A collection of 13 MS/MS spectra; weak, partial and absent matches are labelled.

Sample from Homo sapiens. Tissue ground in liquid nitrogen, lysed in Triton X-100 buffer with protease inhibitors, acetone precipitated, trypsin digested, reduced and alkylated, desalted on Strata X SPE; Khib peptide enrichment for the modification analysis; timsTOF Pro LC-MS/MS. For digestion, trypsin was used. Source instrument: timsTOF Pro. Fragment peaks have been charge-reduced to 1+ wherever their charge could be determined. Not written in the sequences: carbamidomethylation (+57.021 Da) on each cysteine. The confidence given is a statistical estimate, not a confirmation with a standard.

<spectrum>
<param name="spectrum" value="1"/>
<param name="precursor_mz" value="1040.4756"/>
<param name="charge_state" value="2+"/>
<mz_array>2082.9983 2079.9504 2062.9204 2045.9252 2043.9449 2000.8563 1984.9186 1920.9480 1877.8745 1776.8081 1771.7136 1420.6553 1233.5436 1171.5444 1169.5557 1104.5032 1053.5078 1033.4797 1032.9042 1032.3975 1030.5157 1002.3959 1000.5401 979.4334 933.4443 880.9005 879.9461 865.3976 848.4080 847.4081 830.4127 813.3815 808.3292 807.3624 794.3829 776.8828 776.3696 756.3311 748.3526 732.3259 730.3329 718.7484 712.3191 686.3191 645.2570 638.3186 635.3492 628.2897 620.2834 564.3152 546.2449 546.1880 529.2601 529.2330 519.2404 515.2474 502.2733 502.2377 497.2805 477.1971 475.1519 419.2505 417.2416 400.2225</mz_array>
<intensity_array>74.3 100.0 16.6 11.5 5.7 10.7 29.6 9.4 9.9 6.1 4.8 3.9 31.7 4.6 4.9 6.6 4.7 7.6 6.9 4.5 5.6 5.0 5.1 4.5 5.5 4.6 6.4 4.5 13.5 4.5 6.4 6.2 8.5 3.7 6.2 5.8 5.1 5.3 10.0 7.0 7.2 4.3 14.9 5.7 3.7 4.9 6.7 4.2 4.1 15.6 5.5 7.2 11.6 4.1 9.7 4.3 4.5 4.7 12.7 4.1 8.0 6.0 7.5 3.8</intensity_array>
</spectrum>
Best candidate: TTTTNTQVEGD(-h2o)DEAAFLER
Confidence: 40%
Runners-up: TTTTNTQVEGDD(-h2o)EAAFLER (confidence 30%); TTTTNTQVEGDDE(-h2o)AAFLER (confidence 15%)
Fragment annotation for the first candidate:
- y3-NH3, 400.2225
- y3, 417.2416
- b5, 519.2404
- y4, 564.3152
- b6, 620.2834
- y5, 635.3492
- b7-H2O, 730.3329
- b7, 748.3526
- b8, 847.4081
- y8-NH3, 933.4443
- b10, 1033.4797
- y10, 1104.5032
- y11, 1233.5436
- b17, 1776.8081
- y17, 1877.8745
- p, 2079.9504

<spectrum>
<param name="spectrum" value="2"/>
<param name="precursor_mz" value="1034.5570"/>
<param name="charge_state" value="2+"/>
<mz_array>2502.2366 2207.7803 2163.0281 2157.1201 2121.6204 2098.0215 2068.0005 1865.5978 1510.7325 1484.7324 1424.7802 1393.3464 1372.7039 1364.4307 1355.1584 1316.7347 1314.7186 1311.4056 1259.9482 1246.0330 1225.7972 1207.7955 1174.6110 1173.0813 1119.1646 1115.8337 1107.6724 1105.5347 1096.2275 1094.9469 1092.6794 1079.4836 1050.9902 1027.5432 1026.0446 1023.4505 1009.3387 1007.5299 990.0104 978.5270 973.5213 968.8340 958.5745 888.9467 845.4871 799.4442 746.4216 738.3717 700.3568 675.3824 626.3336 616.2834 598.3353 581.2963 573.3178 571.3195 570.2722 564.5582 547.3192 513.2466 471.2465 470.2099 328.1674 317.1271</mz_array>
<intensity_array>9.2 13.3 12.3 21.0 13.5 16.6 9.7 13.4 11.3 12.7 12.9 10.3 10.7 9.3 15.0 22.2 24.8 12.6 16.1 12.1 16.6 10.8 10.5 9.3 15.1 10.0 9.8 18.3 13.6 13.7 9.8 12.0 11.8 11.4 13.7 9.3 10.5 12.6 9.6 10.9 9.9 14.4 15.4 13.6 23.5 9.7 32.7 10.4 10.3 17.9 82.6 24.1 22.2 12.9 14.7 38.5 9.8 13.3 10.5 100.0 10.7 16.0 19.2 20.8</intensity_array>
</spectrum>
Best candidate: (+26)-VAMANIQPQMLVAGATSIAR
Confidence: 40%
Fragment annotation:
- internal MAN, 317.1271
- b3, 328.1674
- b5, 513.2466
- y5, 547.3192
- a6, 598.3353
- b6, 626.3336
- y7, 675.3824
- y8, 746.4216
- y9, 845.4871
- y10, 958.5745
- p-NH3(2+), 1026.0446
- y13, 1314.7186
- y14-H2O, 1424.7802

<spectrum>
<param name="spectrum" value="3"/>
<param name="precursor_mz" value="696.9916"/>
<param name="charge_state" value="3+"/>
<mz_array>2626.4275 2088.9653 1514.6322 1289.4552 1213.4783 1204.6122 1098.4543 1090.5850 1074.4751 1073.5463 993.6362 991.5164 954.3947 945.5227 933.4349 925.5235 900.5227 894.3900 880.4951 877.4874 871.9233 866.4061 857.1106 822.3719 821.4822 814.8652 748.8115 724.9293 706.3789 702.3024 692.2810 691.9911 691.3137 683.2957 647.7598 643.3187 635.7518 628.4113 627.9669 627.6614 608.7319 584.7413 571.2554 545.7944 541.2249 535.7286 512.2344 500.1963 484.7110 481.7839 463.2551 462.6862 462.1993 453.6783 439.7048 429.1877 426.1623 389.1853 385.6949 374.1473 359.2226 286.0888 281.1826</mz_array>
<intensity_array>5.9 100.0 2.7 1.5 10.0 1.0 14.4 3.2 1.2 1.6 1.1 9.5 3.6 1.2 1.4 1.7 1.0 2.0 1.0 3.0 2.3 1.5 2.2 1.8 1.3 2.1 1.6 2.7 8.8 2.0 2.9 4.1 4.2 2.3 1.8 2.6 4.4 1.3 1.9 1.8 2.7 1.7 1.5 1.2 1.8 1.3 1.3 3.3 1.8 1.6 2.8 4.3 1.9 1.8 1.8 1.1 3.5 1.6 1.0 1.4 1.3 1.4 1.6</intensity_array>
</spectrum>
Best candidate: DDKHEQDMVN(deam)GIMLSVEK
Confidence: 90%
Order not fixed by the main ion series: D1-M8, L14-K18
Fragment annotation:
- b7-NH3(2+), 426.1623
- b8(2+), 500.1963
- b9-NH3(2+), 541.2249
- y10(2+), 545.7944
- b11(2+), 635.7518
- b12-H2O(2+), 683.2957
- p-NH3(3+), 691.3137
- y6, 706.3789
- b13-H2O(2+), 748.8115
- y9, 991.5164
- y10-NH3, 1073.5463
- y10, 1090.5850
- b9, 1098.4543
- y11-NH3, 1204.6122
- b10, 1213.4783
- b13, 1514.6322
- p, 2088.9653

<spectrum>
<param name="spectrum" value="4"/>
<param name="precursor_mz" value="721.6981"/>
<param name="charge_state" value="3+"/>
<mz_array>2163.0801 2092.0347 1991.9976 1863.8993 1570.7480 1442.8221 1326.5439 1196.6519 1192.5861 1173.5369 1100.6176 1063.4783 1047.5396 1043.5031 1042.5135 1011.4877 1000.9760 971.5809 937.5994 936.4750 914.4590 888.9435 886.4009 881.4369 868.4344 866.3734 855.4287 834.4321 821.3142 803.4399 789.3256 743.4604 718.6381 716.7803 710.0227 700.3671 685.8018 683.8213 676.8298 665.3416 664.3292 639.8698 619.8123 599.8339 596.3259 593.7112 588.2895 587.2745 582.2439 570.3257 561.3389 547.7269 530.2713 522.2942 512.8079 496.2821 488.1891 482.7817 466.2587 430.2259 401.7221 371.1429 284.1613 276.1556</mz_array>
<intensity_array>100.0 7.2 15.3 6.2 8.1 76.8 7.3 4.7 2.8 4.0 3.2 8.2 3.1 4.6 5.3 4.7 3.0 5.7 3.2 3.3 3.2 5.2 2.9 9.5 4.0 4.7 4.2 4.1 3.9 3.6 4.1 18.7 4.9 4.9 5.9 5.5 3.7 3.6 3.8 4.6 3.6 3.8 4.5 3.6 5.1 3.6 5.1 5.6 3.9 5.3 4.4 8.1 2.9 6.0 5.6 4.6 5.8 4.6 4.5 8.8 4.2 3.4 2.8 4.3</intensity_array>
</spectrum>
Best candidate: ATKEQLKAVMDDFAAFVEK and a sodium ion in place of a proton (+21.982 Da), position not fixed by the fragments
Confidence: 40%
Fragment annotation:
- y2, 276.1556
- b3-NH3, 284.1613
- b4, 430.2259
- y4, 522.2942
- b12(2+), 676.8298
- y9, 1063.4783
- b10, 1100.6176
- b14, 1570.7480
- y18, 2092.0347
- p, 2163.0801

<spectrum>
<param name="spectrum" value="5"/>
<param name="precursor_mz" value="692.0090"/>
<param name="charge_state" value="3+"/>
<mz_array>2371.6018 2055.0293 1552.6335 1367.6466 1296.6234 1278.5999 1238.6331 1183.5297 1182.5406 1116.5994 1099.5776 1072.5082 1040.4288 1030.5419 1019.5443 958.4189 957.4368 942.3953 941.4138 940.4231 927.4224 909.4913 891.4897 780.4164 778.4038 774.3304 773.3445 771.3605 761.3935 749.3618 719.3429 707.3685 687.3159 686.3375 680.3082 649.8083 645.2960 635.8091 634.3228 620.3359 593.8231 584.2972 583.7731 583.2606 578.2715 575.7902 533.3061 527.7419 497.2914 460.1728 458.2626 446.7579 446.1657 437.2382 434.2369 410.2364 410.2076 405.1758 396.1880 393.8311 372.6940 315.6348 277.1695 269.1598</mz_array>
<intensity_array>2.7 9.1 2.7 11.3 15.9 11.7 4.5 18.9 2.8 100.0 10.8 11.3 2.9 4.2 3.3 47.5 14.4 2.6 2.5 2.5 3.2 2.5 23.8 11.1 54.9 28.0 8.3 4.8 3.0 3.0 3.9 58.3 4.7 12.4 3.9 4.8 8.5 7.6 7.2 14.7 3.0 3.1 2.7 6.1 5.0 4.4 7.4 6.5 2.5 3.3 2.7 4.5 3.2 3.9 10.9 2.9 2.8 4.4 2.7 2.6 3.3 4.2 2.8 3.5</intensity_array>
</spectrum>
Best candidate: KAN(deam)N(deam)SQEPSPQLASSVASTR
Confidence: 55%
Runners-up: KANN(deam)SQ(deam)EPSPQLASSVASTR (confidence 20%); KAN(deam)NSQ(deam)EPSPQLASSVASTR (confidence 20%)
Fragment annotation for the first candidate:
- internal PSPQ, 410.2076
- y4, 434.2369
- y9-H2O(2+), 437.2382
- y5, 533.3061
- b11-H2O(2+), 583.2606
- y6, 620.3359
- b6, 645.2960
- p-NH3(3+), 686.3375
- y7, 707.3685
- y8-NH3, 761.3935
- b15(2+), 771.3605
- b7, 774.3304
- y8, 778.4038
- y9, 891.4897
- b9, 958.4189
- y10, 1019.5443
- y11-NH3, 1099.5776
- y11, 1116.5994
- b11, 1183.5297
- b12-H2O, 1278.5999
- b12, 1296.6234
- b13, 1367.6466

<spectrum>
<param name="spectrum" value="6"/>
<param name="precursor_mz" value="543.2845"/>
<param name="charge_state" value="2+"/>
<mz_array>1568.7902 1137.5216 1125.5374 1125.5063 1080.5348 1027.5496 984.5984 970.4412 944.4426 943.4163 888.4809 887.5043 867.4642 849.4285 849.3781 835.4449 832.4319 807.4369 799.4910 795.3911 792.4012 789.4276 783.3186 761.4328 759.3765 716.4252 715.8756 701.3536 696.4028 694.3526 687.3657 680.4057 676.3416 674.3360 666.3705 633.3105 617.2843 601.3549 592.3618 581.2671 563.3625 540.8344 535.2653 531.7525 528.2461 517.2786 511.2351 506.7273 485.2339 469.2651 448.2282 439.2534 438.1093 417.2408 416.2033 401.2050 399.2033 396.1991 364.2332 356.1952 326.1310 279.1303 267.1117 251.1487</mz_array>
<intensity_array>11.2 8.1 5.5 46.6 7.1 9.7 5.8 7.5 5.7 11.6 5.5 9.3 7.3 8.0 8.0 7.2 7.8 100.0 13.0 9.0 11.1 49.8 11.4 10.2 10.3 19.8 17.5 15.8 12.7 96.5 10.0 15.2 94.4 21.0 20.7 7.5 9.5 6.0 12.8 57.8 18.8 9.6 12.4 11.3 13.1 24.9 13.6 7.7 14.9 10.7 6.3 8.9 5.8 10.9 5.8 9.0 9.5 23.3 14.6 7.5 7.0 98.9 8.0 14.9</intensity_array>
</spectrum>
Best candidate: ESNIHLIPY
Confidence: 40%
Fragment annotation:
- internal IH, 251.1487
- y2, 279.1303
- internal IHL, 364.2332
- b5, 581.2671
- b6-H2O, 676.3416
- b6, 694.3526
- b7-H2O, 789.4276
- b7, 807.4369

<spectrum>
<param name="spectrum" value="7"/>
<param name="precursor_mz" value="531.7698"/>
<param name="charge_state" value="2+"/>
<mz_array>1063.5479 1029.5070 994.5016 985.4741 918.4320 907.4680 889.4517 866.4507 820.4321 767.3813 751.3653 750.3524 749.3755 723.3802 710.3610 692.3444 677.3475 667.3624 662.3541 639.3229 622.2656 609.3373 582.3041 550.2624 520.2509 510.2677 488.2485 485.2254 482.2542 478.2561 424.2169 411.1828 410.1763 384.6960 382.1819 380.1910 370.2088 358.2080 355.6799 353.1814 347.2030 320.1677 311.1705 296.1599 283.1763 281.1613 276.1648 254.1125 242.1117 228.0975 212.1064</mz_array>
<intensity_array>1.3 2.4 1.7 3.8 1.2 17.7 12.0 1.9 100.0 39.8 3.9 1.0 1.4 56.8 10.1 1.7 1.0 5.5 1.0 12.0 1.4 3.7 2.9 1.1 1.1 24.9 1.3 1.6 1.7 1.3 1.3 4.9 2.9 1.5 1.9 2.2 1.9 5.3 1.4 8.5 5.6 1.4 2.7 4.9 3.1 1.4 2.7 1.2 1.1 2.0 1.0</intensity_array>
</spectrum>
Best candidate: VN(-nh3)VGAGSHPNK
Confidence: 75%
Fragment annotation:
- internal N(-nh3)VG, 254.1125
- b3, 296.1599
- y6(2+), 320.1677
- b4, 353.1814
- y7(2+), 355.6799
- y3, 358.2080
- b5, 424.2169
- b7-H2O, 550.2624
- y5, 582.3041
- y6, 639.3229
- y7-H2O, 692.3444
- y7, 710.3610
- y8-H2O, 749.3755
- y8-NH3, 750.3524
- y8, 767.3813
- y9, 866.4507

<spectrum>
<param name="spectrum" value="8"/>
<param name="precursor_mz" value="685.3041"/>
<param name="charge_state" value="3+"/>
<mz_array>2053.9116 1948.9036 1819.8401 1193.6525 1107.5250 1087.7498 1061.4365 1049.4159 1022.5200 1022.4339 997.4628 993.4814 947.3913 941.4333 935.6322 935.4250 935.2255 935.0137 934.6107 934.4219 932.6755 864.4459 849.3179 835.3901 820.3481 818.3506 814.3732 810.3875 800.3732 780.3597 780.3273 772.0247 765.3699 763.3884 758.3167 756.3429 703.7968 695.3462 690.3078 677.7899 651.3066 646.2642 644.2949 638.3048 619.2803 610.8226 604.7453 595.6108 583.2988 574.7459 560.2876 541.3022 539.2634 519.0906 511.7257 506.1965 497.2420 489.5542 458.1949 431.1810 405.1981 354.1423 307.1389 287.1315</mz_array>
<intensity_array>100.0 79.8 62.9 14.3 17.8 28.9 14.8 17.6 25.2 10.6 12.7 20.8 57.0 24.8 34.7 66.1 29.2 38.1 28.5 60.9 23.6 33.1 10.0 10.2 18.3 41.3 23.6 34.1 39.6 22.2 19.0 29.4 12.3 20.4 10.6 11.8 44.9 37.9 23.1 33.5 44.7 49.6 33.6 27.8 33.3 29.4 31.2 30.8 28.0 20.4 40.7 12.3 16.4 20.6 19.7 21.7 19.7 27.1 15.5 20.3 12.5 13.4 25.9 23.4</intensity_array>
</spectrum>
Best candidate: RMQN(deam)DTAENETTEKEEK
Confidence: 60%
Runners-up: RMQ(deam)NDTAENETTEKEEK (confidence 30%)
Fragment annotation for the first candidate:
- y3, 405.1981
- y8(2+), 497.2420
- b5, 646.2642
- y6, 763.3884
- b7, 818.3506
- y7, 864.4459
- b8, 947.3913
- y8, 993.4814
- b9, 1061.4365
- y9, 1107.5250
- p, 2053.9116

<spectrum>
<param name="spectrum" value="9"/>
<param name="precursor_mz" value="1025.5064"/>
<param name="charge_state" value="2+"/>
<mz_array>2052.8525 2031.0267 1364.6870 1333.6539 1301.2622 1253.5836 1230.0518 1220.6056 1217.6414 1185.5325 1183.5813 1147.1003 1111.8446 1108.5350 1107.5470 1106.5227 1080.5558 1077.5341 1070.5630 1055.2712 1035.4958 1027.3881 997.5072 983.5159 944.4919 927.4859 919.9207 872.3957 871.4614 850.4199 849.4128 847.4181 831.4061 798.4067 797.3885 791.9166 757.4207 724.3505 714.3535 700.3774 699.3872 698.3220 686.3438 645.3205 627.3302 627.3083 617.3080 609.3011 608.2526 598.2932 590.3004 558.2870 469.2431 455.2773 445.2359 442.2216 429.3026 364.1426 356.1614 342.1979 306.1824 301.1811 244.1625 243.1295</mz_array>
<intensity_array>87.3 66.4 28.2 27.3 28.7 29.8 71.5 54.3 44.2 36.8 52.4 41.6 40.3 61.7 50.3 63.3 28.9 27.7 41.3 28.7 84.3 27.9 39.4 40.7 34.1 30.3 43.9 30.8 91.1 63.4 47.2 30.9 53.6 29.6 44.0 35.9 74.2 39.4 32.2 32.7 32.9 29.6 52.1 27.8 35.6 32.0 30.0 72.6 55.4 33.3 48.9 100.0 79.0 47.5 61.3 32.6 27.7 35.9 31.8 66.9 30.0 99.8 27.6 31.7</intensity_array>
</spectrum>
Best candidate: LEVLN(deam)FDFQANAQLSNPK via the M+1 peak
Confidence: 30%
Runners-up: LEVLN(deam)FDFQ(deam)ANAQLSNPK (confidence 25%); LEVLNFDFQ(deam)AN(deam)AQLSNPK (confidence 15%); LEVLN(deam)FDFQAN(deam)AQLSNPK (confidence 10%)
Fragment annotation for the first candidate:
- b2, 243.1295
- y2, 244.1625
- b3, 342.1979
- y4, 445.2359
- b4, 455.2773
- y7, 757.4207
- y8, 871.4614
- y10, 1070.5630
- b9, 1107.5470
- y11, 1217.6414

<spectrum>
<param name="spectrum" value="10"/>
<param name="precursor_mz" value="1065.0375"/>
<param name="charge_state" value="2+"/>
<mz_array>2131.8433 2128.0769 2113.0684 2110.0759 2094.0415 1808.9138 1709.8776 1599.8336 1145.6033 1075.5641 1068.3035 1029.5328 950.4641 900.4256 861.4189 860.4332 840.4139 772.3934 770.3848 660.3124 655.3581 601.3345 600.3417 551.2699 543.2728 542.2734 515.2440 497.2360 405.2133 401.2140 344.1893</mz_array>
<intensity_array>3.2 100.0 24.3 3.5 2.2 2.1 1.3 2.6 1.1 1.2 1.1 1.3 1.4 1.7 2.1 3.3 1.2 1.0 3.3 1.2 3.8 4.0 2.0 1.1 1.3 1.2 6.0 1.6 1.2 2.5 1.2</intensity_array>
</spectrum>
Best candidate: HQLYIDETVNSNIPTN(deam)LR via the M+1 peak
Confidence: 50%
Runners-up: HQLYIDETVNSN(deam)IPTNLR via the M+1 peak (confidence 15%)
Fragment annotation for the first candidate:
- b4, 542.2734
- b4+i, 543.2728
- y5, 601.3345
- b5, 655.3581
- b6, 770.3848
- y9, 1029.5328
- p, 2128.0769

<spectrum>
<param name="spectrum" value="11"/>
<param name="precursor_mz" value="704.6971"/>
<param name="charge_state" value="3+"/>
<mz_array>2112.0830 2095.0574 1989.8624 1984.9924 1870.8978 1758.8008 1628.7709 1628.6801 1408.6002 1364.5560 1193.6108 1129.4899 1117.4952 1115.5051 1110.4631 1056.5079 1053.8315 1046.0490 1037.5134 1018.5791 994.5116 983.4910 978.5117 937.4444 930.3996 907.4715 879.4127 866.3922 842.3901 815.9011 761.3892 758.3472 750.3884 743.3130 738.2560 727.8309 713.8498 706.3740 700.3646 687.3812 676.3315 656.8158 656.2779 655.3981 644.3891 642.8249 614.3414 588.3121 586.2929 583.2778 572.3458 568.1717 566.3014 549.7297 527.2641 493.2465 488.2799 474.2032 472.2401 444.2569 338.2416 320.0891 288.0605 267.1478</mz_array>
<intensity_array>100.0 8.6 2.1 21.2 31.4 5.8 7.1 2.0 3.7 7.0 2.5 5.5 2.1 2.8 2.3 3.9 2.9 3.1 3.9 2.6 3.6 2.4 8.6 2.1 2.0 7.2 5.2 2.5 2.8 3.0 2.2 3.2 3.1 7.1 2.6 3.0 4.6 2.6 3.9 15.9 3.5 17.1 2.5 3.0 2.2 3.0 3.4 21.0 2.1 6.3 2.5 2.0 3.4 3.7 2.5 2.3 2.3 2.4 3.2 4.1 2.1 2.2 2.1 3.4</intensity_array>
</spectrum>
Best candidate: KLLEMEEQAAFLVGSATPR + a sodium ion in place of a proton (+21.982 Da) (site open)
Confidence: 90%
Fragment annotation:
- b3-NH3, 338.2416
- y4, 444.2569
- b10(2+), 583.2778
- y6, 588.3121
- b11(2+), 656.8158
- y7, 687.3812
- y16(2+), 879.4127
- y18-H2O(2+), 983.4910
- y10, 1018.5791
- y15, 1628.7709
- y17, 1870.8978
- p, 2112.0830

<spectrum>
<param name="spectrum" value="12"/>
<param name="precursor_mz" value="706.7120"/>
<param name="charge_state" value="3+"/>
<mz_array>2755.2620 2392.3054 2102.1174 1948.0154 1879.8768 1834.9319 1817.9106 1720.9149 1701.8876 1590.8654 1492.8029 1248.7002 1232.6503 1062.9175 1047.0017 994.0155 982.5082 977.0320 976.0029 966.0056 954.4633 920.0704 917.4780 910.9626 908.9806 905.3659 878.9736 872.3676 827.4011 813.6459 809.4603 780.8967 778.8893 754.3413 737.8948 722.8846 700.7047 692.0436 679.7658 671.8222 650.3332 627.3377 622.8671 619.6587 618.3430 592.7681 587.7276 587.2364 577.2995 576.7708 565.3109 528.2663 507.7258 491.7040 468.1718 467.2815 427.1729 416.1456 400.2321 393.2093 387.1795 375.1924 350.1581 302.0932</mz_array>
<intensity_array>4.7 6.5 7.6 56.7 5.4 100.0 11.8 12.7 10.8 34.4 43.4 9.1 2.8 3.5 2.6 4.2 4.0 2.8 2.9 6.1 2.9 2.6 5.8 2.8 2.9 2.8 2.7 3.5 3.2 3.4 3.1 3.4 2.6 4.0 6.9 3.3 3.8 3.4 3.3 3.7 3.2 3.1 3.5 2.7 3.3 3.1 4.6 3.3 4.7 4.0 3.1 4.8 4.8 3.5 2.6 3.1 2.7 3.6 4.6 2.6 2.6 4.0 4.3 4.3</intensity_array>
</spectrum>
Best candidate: none found

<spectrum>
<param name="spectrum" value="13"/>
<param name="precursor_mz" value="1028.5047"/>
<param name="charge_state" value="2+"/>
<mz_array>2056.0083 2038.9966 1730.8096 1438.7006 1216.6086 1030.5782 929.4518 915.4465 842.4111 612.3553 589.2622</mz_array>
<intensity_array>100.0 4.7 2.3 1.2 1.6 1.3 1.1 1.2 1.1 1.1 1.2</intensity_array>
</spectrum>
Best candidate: AGVVQYSHSQMQEHVSLR
Confidence: 60%
Fragment annotation:
- b8, 842.4111
- b9, 929.4518
- y12, 1438.7006
- p, 2056.0083